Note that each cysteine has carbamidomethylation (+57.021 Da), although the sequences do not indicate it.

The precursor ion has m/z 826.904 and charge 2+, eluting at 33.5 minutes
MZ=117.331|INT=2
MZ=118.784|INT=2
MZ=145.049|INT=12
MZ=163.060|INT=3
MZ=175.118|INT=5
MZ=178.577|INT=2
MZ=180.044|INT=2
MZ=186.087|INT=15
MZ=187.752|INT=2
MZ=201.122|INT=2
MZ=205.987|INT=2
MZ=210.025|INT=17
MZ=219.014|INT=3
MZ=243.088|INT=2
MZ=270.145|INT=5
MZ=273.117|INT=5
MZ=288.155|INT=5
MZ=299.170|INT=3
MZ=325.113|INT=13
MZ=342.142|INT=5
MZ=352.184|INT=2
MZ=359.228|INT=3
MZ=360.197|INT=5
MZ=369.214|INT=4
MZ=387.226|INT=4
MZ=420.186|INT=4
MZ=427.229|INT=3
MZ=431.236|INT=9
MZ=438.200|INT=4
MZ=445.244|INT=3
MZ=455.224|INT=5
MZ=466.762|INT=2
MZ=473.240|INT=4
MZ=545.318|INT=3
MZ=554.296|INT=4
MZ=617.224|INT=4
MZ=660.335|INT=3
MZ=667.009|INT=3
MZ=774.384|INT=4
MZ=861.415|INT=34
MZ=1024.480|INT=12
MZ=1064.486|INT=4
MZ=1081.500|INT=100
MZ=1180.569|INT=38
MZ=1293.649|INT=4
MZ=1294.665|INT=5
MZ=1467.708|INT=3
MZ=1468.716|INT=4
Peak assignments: 175.118 -> y1 +R; 360.197 -> y3 +AN; 431.236 -> y4 +A; 660.335 -> y6 +TQ; 774.384 -> y7 +N; 861.415 -> y8 +S; 1024.480 -> y9 +Y; 1081.500 -> y10 +G; 1180.569 -> y11 +V; 1293.649 -> y12 +L; 1467.708 -> y14 +SS; 186.087 -> b2 +GQ; 273.117 -> b3 +S; 473.240 -> b5 +SL; 342.142 -> b4-H2O; 455.224 -> b5-H2O; 554.296 -> b6-H2O; 201.122 -> internal SL; 270.145 -> internal SSL-H2O; 288.155 -> internal SSL; 387.226 -> internal SSLV; 1468.716 -> y14 iso1
Possible sequences:
1) GQSSLVGYSNTQAANR 99%
PTMs: none; Calculated monoisotopic mass: 1651.7914 Da; Matched intensity: 71%; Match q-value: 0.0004; Source protein: Phycobilisome 8.9 kDa linker polypeptide, phycocyanin-associated, rod (cpcD, P73202); Protein positions: 3-18; Organism: Synechocystis sp.; Measured neutral mass: 1651.793 Da; Termini: one end was not made by the enzyme

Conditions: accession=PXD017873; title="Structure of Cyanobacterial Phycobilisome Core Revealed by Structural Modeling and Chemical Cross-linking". The analysed material came from Synechocystis sp. PCC 6803 substr. GT-S. Sample conditions: treatment: BS3 chemical cross-linking. Cleavage enzyme: trypsin. Tandem mass spectra were obtained on Q Exactive HF.